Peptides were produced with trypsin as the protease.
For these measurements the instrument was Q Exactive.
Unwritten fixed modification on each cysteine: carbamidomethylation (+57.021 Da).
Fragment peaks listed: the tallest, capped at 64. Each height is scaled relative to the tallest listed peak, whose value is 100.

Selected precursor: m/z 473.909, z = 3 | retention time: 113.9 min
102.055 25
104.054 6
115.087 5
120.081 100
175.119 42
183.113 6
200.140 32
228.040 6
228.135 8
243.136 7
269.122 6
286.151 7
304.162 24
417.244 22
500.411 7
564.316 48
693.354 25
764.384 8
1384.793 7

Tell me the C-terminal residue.
R, that is, arginine.

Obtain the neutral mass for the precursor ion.
Multiplying (m/z − 1.00728) by 3 gives a neutral mass of 1418.705 Da.

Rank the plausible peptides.
NIEGELAEFLER
ID confidence: 0.99

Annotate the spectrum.
imm. F 120.08; y4 564.32; y1 175.12; a2 200.14; y5 693.35; imm. E 102.06; y2 304.16; y3 417.24; b2 228.14; y6 764.38; y2-H2O 286.15; internal IE 243.14